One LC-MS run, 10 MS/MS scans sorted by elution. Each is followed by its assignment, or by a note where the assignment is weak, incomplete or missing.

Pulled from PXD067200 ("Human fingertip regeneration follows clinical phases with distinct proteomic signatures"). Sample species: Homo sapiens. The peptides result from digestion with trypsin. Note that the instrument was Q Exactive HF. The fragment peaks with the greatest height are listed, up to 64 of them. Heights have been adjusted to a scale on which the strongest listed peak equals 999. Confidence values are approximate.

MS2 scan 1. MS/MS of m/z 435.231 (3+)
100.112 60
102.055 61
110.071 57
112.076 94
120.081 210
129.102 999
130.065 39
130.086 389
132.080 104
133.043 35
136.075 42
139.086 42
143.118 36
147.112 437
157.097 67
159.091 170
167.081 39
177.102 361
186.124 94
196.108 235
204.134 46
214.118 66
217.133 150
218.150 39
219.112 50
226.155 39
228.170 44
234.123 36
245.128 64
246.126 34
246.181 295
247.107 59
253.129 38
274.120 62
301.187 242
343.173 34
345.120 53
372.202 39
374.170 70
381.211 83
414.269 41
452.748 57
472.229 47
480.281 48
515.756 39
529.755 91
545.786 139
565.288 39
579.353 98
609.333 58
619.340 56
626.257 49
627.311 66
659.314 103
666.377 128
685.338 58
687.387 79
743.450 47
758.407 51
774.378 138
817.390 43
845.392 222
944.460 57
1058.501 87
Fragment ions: {"y_1-H2O": 129.10, "y_1": 147.11, "y_1-NH3": 130.09, "y_2": 246.18, "b_2-H2O": 196.11, "imm F": 120.08, "imm W": 159.09, "y_8++": 545.79, "a_2": 186.12, "b_8++": 529.76, "b_8": 1058.50, "internal PFE": 374.17, "b_2": 214.12, "imm E": 102.06, "b_5": 685.34, "y_7++": 452.75, "y_5": 619.34, "internal WER": 472.23, "y_2-H2O": 228.17, "a_3": 372.20, "b_5++": 343.17}
Top hit: (fo)-GKWERPFEVK
Confidence in the match: favoured
Could also be: GK(fo)WERPFEVK, outside chance
The fragments leave the site open.

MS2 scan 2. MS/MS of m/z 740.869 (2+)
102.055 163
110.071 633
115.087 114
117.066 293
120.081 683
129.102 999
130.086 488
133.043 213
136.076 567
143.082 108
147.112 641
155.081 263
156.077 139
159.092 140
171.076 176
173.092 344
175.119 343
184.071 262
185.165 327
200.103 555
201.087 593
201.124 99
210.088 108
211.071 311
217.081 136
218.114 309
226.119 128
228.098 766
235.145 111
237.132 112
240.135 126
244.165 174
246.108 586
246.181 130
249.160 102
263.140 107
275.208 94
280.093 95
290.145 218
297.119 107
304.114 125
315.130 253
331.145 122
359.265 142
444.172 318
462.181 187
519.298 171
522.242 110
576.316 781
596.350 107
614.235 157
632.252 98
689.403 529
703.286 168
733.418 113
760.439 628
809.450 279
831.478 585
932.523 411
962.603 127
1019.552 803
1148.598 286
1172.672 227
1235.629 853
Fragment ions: {"y_1-H2O": 129.10, "y_12": 1235.63, "y_10": 1019.55, "y_5": 576.32, "b_2-H2O": 228.10, "y_1": 147.11, "y_7": 760.44, "b_2": 246.11, "y_8": 831.48, "y_6": 689.40, "y_1-NH3": 130.09, "y_9": 932.52, "internal TA": 173.09, "b_4-H2O": 444.17, "a_2": 218.11, "a_1": 117.07, "y_11": 1148.60, "internal TA-H2O": 155.08, "b_3-H2O": 315.13, "imm C(cam)": 133.04, "b_4": 462.18, "y_4": 519.30, "b_7-H2O": 703.29, "imm E": 102.06, "y_3": 359.27, "internal SE": 217.08, "y_2": 246.18, "internal SES": 304.11, "internal LGC(cam)": 331.15, "internal AA-CO": 115.09, "internal AA": 143.08, "b_6-H2O": 632.25}
Top hit: (cam)-STSESTAALGC(cam)LVK
Confidence in the match: favoured

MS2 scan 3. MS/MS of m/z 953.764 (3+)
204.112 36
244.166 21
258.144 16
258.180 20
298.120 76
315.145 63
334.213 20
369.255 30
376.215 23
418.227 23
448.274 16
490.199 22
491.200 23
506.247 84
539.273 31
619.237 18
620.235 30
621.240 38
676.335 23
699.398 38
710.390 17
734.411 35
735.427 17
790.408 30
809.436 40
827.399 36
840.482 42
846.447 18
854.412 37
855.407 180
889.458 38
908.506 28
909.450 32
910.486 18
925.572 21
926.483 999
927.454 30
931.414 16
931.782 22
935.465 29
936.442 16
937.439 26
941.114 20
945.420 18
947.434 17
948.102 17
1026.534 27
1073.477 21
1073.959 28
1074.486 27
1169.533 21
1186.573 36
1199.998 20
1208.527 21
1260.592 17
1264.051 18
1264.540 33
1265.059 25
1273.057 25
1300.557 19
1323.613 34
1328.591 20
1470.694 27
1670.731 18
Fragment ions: {"b_2-NH3": 298.12, "b_2": 315.15, "y_21-NH3++": 1264.54, "y_4": 539.27, "y_21++": 1273.06, "y_5": 676.34, "y_3": 376.22, "y_17++": 1073.48, "y_20++": 1208.53, "y_22-NH3++": 1328.59, "y_21-H2O++": 1264.05, "y_15-H2O++": 947.43, "precursor-NH3+++": 948.10, "y_2-NH3": 258.14}
Top hit: WQEGNVFSC(cam)SVMHEALH(cam)NHYTQK
Confidence in the match: outside chance
Could also be: WQEGNVFSC(cam)SVMH(cam)EALHNHYTQK, outside chance; WQEGNVFSC(cam)SVMHE(cam)ALHNHYTQK, outside chance; WQEGNVFSC(cam)SVM(cam)HEALHNHYTQK, outside chance
The fragments leave the site open.

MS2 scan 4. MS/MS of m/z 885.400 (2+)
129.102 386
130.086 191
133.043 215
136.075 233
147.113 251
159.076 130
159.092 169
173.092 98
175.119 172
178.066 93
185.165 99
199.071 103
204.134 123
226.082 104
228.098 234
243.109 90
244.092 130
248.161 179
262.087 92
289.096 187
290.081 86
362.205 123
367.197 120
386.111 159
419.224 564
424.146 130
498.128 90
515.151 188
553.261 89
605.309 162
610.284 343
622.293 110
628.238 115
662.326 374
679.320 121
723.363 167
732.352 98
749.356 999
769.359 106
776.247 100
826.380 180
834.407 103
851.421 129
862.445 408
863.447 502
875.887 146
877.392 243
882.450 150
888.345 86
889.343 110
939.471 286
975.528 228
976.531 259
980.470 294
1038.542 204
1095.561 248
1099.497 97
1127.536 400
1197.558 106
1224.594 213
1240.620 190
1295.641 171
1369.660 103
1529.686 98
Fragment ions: {"y_7": 939.47, "y_9": 1095.56, "imm C(cam)": 133.04, "y_10": 1224.59, "y_8": 1038.54, "y_6": 826.38, "y_1": 175.12, "y_11": 1295.64, "a_2": 159.08, "y_5": 679.32}
Top hit: GEC(cam)QAEGVLFFQGD(cam)R
Confidence in the match: outside chance

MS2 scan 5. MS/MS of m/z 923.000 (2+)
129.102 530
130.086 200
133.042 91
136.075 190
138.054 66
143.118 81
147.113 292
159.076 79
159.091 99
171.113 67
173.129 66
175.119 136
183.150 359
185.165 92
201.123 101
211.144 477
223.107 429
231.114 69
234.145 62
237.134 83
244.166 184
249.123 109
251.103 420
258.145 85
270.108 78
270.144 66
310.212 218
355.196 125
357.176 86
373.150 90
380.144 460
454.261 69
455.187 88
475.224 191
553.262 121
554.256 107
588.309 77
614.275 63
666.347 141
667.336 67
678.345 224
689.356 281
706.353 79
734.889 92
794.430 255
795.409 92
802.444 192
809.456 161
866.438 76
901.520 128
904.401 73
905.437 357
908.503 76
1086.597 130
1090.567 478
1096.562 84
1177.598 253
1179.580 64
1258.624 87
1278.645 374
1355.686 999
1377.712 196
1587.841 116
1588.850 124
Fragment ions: {"y_1-H2O": 129.10, "y_8": 1090.57, "y_10": 1278.65, "y_1": 147.11, "y_11++": 689.36, "y_13++": 794.43, "y_9": 1177.60, "internal PIV": 310.21, "y_1-NH3": 130.09, "y_11": 1377.71, "imm Y": 136.08, "b_4": 355.20, "y_13 isotope": 1588.85, "y_13": 1587.84, "b_3": 258.15}
Top hit: SGIPIVTSPYQIH(cam)FTK
Confidence in the match: outside chance

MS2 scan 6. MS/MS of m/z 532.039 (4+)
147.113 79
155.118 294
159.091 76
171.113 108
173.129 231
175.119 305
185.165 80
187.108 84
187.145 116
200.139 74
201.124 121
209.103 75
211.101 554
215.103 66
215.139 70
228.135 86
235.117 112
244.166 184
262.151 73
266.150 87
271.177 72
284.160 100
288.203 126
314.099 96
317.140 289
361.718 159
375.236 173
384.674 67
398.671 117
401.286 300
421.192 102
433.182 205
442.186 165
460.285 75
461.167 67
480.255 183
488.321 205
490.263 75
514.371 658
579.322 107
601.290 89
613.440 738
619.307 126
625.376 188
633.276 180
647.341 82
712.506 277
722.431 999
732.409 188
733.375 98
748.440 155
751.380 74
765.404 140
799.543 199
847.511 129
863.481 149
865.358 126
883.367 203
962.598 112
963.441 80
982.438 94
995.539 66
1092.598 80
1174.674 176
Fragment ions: {"y_6": 722.43, "y_1": 175.12, "y_4": 488.32, "y_5": 625.38, "b_9-NH3++": 480.26, "y_3": 375.24, "y_6++": 361.72, "b_2": 284.16, "b_2-H2O": 266.15, "y_12++": 647.34, "y_9": 1092.60, "y_14++": 751.38, "y_2": 262.15, "y_8": 995.54}
Top hit: (ac)-LQQVLHAGSGPC(cam)LPHLLSR
Confidence in the match: probable

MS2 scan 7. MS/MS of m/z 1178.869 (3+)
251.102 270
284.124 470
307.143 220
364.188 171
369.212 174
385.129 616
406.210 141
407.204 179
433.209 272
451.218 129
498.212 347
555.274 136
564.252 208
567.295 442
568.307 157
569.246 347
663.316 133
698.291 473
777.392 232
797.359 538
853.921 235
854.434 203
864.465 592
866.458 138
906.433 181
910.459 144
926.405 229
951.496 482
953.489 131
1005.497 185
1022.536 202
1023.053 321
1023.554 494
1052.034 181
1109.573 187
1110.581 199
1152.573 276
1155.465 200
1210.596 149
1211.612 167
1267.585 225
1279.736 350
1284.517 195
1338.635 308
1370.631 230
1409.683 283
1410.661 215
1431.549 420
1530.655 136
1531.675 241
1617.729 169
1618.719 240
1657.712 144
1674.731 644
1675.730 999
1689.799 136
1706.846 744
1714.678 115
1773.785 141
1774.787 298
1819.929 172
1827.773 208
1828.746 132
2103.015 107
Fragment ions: {"b_3": 385.13, "b_7": 797.36, "b_6": 698.29, "internal PAD": 284.12, "b_12": 1431.55, "b_4": 498.21, "b_5": 569.25, "internal ADFV": 433.21, "b_8": 926.41, "y_2": 307.14, "y_12": 1410.66, "b_16": 1827.77, "b_10": 1155.47, "b_11": 1284.52, "internal PSLA": 369.21, "y_3": 406.21, "internal PSLAAD": 555.27, "y_15-H2O": 1689.80, "b_15": 1714.68}
Top hit: SHC(cam)IAEVENDEM(ox)PADLPSLAADFVESK(ac)DVC(cam)K
Confidence in the match: outside chance

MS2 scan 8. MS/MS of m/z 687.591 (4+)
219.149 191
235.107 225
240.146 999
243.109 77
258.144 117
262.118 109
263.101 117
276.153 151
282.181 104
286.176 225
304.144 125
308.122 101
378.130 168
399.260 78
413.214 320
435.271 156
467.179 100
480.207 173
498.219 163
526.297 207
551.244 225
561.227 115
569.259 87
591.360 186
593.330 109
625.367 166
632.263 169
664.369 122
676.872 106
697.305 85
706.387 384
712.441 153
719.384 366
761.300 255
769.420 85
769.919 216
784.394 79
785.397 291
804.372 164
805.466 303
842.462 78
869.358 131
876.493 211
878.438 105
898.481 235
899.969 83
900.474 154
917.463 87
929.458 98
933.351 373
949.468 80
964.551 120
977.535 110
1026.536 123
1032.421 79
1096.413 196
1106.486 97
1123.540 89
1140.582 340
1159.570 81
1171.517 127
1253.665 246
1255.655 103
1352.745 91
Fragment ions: {"b_2-CH4SO": 240.15, "b_7": 933.35, "y_9": 1140.58, "y_3": 413.21, "y_6": 785.40, "b_6": 761.30, "y_10": 1253.67, "y_7": 898.48, "internal SVV": 286.18, "y_13++": 769.92, "y_4": 526.30, "b_8": 1096.41, "b_5": 632.26, "y_5": 625.37, "b_13++": 804.37, "y_2": 276.15, "b_7-CH4SO": 869.36, "b_2": 304.14, "y_8": 1026.54, "y_2-H2O": 258.14, "b_4": 561.23, "y_11++": 676.87, "b_5-NH3++": 308.12, "b_7++": 467.18, "y_11": 1352.75, "y_9-NH3": 1123.54, "b_6-CH4SO": 697.31, "b_8-CH4SO": 1032.42, "internal LSVV": 399.26}
Top hit: RM(ox)PC(cam)AED(cam)YLSVVLNQLC(cam)VLHEK
Confidence in the match: favoured
Could also be: RM(ox)PC(cam)AE(cam)DYLSVVLNQLC(cam)VLHEK, outside chance
The fragments leave the site open.

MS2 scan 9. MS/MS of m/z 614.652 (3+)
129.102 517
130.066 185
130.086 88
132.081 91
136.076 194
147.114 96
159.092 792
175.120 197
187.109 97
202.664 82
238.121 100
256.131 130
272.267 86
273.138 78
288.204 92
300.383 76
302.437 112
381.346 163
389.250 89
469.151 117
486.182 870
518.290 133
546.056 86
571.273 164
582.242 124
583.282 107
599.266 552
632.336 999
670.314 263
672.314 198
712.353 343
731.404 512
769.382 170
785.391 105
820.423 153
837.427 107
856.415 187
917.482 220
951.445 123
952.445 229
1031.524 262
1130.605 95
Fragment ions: {"y_5": 632.34, "b_4": 486.18, "imm W": 159.09, "b_5": 599.27, "y_6": 731.40, "b_6": 712.35, "y_8": 1031.52, "y_7": 917.48, "y_1": 175.12, "a_5": 571.27, "y_4": 518.29, "b_2": 256.13, "b_5-NH3": 582.24, "b_4-NH3": 469.15, "y_13-NH3++": 785.39, "b_2-H2O": 238.12, "y_9": 1130.61, "y_2": 288.20, "y_3": 389.25}
Top hit: (ac)-VNDDIIVNWVNETLR
Confidence in the match: probable

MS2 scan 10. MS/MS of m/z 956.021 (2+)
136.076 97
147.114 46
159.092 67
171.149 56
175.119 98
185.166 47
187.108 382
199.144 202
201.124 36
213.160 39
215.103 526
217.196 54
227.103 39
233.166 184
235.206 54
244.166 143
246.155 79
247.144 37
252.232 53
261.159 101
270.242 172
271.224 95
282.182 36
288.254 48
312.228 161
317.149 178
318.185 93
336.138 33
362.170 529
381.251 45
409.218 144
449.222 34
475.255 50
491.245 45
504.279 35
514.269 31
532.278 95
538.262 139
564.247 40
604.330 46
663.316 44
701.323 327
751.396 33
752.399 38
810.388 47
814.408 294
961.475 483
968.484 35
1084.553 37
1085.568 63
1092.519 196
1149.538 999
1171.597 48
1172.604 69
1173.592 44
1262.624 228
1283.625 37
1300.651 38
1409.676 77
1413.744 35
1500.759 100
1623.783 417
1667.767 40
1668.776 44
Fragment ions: {"b_2": 199.14, "b_3": 312.23, "y_13": 1500.76, "imm Y": 136.08, "y_10 isotope": 1172.60, "a_2": 171.15, "y_10": 1171.60, "y_1": 147.11, "y_5": 604.33, "y_4": 491.25, "y_11": 1300.65, "y_11-NH3": 1283.63, "y_9": 1084.55, "y_12": 1413.74, "y_6": 751.40, "y_8++": 514.27}
Top hit: VVLVSLQ(deam)SGYLFIQTDK
Confidence in the match: probable